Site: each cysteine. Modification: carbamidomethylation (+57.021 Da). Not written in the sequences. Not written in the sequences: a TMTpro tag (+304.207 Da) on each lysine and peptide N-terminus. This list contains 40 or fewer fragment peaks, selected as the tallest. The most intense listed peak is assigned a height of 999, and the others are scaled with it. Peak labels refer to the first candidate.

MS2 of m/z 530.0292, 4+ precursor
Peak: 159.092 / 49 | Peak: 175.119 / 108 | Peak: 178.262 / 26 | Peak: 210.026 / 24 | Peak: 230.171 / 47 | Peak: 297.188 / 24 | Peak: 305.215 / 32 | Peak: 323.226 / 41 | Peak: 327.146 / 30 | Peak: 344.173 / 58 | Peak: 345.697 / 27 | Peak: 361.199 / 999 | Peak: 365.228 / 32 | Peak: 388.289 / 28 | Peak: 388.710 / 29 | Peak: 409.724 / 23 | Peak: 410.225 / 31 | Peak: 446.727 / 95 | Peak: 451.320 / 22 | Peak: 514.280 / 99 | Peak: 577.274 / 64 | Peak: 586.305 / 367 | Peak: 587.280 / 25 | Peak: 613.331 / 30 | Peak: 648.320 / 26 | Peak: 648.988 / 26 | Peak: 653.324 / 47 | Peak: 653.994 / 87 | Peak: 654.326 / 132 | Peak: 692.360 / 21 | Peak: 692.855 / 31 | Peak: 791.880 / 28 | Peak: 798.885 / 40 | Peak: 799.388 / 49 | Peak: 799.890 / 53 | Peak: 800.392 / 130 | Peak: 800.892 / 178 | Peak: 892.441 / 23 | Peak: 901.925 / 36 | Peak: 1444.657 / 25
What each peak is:
y1 175.119
y2 361.199
y4 577.274
y7^2+ 613.331
b3^2+ 345.697
b5 892.441
b5^2+ 446.727
b8^3+ 514.280
b10^3+ 586.305
y2-17 344.173
immonium W 159.092
tag ion 305.215
Best match: NRDSDKTDTDWR, 0.90
PTMs: only the fixed ones
Share of listed intensity explained: 60%
Taxon: Mus musculus
Neutral mass: 2116.088 Da
Order not fixed by the main ion series: N1-D3, S4-D5, K6-D8, T9-D10

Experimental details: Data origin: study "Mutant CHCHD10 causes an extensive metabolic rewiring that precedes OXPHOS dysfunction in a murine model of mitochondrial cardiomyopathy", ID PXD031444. Derived from Mus musculus. Sample conditions: material: heart. Proteins were cut into peptides with trypsin. The instrument in this experiment was Orbitrap Fusion Lumos; ions were fragmented by HCD.